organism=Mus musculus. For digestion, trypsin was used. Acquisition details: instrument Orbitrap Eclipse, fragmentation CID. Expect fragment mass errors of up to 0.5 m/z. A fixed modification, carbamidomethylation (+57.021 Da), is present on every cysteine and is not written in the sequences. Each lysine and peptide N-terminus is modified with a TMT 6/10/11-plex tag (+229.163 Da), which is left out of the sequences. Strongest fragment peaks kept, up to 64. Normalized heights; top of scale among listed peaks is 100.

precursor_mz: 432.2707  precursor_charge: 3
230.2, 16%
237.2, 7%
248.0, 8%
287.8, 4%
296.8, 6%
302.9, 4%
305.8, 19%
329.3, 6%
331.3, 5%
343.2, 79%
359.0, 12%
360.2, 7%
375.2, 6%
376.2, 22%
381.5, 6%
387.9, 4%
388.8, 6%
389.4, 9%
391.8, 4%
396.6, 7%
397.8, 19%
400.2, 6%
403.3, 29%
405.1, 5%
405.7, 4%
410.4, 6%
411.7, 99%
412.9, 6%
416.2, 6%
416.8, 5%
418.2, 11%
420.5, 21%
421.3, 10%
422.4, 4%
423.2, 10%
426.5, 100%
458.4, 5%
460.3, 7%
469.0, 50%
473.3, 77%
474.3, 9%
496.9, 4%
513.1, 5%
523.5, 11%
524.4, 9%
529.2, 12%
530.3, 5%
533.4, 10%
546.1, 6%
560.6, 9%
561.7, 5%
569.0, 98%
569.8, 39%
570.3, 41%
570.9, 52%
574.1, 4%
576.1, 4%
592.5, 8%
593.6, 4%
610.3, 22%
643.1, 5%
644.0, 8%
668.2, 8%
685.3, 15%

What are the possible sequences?
* EVARHPK (0.99)

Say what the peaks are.
305.8	y3^2+
343.2	b4^2+
376.2	y1
411.7	b5^2+
426.5	precursor-H2O^3+
469.0	y6^2+
473.3	y2
474.3	y2 isotope
529.2	b3
530.3	b3 isotope
610.3	y3
685.3	b4

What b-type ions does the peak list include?
b3, b4 and b5.

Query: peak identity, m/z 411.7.
Ion b5^2+ is the peak at m/z 411.7: the first 5 residues (EVARH), charge 2+.